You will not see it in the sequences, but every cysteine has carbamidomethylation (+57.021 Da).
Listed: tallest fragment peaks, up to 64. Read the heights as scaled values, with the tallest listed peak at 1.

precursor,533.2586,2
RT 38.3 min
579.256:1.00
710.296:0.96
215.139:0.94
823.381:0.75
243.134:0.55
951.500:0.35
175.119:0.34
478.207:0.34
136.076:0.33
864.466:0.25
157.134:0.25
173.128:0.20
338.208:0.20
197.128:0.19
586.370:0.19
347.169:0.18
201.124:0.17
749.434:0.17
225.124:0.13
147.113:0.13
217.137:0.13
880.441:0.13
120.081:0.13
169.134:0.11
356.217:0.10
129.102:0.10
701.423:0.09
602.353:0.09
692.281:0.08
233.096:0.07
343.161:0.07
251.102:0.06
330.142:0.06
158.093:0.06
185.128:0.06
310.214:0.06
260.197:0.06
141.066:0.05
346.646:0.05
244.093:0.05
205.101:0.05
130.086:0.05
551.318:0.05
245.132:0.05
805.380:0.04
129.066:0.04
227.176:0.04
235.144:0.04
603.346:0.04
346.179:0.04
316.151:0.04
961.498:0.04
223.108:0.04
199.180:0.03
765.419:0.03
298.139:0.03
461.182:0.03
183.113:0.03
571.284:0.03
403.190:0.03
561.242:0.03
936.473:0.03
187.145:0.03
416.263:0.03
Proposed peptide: ELLMTMGDR
Match probability: 0.99
PTMs: none
Elemental formula: C43H76N12O15S2
Calculated mass: 1064.4995 Da
Intensity explained: 62%
Precursor neutral mass: 1064.503 Da
Residues whose order the peaks leave open: G7-D8
Peak labels:
y1-NH3 158.093
y1 175.119
int LL-CO 199.180
int MT-CO 205.101
a2 215.139
int LM-CO 217.137
b2-H2O 225.124
int LL 227.176
int MT 233.096
b2 243.134
int LM 245.132
y3-NH3 330.142
b3-H2O 338.208
int LMT 346.179
y6-H2O^2+ 346.646
y3 347.169
b3 356.217
y7-H2O^2+ 403.190
y4-NH3 461.182
y4 478.207
y5-H2O 561.242
y5 579.256
y6-H2O 692.281
y6 710.296
y7 823.381
y8 936.473

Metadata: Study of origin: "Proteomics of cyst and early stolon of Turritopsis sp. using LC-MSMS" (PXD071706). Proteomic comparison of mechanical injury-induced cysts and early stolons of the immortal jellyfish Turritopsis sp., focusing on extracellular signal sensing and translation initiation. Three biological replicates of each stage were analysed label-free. Proteolysis: trypsin. Measured on LTQ Orbitrap (HCD).